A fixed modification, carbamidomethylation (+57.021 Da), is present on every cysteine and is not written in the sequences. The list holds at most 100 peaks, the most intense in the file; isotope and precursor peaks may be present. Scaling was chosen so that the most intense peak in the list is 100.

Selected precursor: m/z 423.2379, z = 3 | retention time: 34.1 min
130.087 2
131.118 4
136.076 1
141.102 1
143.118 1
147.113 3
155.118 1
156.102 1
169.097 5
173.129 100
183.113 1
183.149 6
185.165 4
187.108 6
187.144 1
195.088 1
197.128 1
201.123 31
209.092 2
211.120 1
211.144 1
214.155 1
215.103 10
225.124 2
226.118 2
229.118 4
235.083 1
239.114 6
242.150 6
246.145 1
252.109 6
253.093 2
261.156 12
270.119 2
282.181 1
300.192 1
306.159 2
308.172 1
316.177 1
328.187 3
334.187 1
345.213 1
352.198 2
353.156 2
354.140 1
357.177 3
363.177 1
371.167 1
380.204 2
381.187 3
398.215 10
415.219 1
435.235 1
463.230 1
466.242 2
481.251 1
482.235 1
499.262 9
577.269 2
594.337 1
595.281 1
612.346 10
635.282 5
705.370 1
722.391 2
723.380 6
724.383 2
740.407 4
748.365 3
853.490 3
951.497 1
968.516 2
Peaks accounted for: 147.113 (y1 +K), 261.156 (y2 +N), 398.215 (y3 +H), 499.262 (y4 +T), 612.346 (y5 +L), 740.407 (y6 +Q), 853.490 (y7 +L), 968.516 (y8 +D), 201.123 (b2 +SL), 300.192 (b3 +V), 415.219 (b4 +D), 130.087 (y1-NH3), 380.204 (y3-H2O), 381.187 (y3-NH3), 481.251 (y4-H2O), 482.235 (y4-NH3), 594.337 (y5-H2O), 722.391 (y6-H2O), 723.380 (y6-NH3), 951.497 (y8-NH3), 183.113 (b2-H2O), 282.181 (b3-H2O), 173.129 (a2), 187.108 (VD-CO internal), 211.120 (TH-CO internal), 214.155 (LQ-CO internal), 215.103 (VD internal), 229.118 (DL internal), 239.114 (TH internal), 242.150 (LQ internal), 252.109 (HN internal), 328.187 (LVD internal), 334.187 (LTH-H2O internal), 352.198 (LTH internal), 353.156 (THN internal), 357.177 (DLQ internal), 466.242 (LTHN internal), 724.383 (y6-NH3 M+1)
Putative peptide: SLVDLQLTHNK
Estimated confidence: very strong, 99%
Modifications: none | Elemental formula: C55H94N16O18 | Precursor mass error: -1.0 ppm | Bonds covered: 9 of 10 | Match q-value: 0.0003 | Measured neutral mass: 1266.692 Da | Order not fixed by the main ion series: S1-L2

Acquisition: The sample derives from Equus caballus. Recorded for this sample: material: synovial fluid; health: osteochondrosis; extract: ProteoMiner low-abundance protein enrichment, on-bead tryptic digest. Peptides were produced with trypsin as the protease. The mass spectrometer used for acquisition was Q Exactive.